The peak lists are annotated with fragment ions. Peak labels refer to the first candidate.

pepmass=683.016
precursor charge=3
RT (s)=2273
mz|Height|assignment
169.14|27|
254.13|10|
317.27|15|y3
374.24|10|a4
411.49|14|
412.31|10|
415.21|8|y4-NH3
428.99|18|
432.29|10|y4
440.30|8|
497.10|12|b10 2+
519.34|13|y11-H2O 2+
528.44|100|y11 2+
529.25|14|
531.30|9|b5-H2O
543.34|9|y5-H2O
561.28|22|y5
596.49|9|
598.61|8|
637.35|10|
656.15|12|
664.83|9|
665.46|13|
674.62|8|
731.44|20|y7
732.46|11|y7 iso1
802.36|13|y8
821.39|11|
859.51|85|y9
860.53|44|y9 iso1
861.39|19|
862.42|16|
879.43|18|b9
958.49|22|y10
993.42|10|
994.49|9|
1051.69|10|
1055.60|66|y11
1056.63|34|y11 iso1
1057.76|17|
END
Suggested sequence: TQTAFSEGGLPVGAGLEDLGK (confidence 99%)
Modified residues: none
Calculated monoisotopic mass: 2046.0269 Da
Backbone bonds with an ion: 9 of 20
Neutral mass: 2046.026 Da

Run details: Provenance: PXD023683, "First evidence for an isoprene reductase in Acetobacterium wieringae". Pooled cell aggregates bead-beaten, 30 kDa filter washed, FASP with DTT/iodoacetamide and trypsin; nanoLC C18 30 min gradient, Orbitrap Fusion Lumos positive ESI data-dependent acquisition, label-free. Conditions of this sample: organism: enrichment culture (Acetobacterium wieringae and Comamonas sp.); material: cells; medium: H2/bicarbonate minimal medium; treatment: isoprene; time: 10 days. The digesting enzyme was trypsin. Spectra were recorded on Orbitrap Fusion Lumos using HCD fragmentation. Fragment masses are of low resolution, good to about 0.5 m/z.